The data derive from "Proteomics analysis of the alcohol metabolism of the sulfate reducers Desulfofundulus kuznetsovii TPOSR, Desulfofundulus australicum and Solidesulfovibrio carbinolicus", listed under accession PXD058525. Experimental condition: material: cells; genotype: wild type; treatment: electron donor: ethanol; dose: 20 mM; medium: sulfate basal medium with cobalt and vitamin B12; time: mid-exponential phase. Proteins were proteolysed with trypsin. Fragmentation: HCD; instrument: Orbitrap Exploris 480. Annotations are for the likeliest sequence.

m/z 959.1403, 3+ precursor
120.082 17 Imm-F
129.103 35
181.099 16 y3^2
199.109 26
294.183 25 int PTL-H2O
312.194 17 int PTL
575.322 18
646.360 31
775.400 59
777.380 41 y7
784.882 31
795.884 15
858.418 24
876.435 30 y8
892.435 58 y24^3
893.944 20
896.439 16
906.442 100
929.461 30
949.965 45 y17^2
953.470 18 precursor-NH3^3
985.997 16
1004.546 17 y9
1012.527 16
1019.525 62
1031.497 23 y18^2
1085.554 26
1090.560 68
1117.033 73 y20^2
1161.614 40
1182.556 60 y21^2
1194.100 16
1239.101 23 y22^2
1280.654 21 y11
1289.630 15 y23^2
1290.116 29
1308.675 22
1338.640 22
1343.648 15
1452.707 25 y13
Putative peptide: LSPTLMGNYGFEIGDEFKVSSLEEGR
Conf.: fairly confident
Elemental formula: C127H195N31O43S
Precursor error: +8.5 ppm
Matched intensity: 42%
Cleavages seen: 13 of 25
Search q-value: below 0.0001
Protein: Transcriptional regulator (C3Y92_15755, A0A4P6HPC4)
Residues: 75-100
Observed mass: 2874.399 Da
Order taken from the database: L1-S2, G7-N8, G10-I13, G14-D15, E16-F17, S20-E23, E24-R26